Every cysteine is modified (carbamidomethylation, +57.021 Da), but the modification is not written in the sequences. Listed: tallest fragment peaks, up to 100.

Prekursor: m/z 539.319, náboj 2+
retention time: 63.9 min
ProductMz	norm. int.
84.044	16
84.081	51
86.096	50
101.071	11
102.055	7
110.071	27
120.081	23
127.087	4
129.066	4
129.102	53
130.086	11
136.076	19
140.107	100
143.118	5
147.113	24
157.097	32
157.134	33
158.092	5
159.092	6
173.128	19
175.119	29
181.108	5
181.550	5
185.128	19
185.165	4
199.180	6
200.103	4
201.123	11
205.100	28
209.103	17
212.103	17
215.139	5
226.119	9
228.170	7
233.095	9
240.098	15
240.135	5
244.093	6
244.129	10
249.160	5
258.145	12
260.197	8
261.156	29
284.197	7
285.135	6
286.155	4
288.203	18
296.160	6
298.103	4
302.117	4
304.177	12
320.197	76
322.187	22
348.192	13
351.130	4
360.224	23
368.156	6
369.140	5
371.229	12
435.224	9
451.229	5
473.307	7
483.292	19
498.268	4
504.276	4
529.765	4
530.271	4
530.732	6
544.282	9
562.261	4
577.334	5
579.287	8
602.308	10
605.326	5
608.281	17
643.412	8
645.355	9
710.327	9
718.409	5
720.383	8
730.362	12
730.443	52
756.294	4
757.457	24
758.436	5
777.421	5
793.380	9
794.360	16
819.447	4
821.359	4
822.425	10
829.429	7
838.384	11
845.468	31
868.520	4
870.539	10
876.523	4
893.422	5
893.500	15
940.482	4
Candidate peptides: {"K[Propionyl]YSGLIVNK": "80%", "[Propionyl]-KYSGLIVNK": "10%"}
These differ only in where the modification sits.
Protein: Dipeptidyl peptidase 9 (DPP9, Q86TI2); Protein positions: 43-51; Neutral mass: 1076.623 Da
Assignments for the leading candidate:
a2: 320.197
y1-H2O: 129.102
y7: 730.443
imm. K-NH3: 84.081
imm. L/I: 86.096
a1: 157.134
y2: 261.156
y1: 147.113
y3: 360.224
imm. Y: 136.076
y8: 893.500
b2: 348.192
internal-SGL: 258.145
internal-SGLI: 371.229
y1-NH3: 130.086
y2-NH3: 244.129
b3: 435.224
y6: 643.412
internal-GLI: 284.197
y4: 473.307
b5: 605.326
b6: 718.409
a5: 577.334
internal-SGL-H2O: 240.135

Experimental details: Organisms in this study: Escherichia coli and Homo sapiens. Experimental condition: strain: A549; material: cells; treatment: no fixation; dose: 1 mM labeling reagent; time: 30 min labeling; medium: Ham's F-12K with 10% FBS. The protein sample was treated with trypsin for digestion. Instrument: Orbitrap Eclipse, HCD.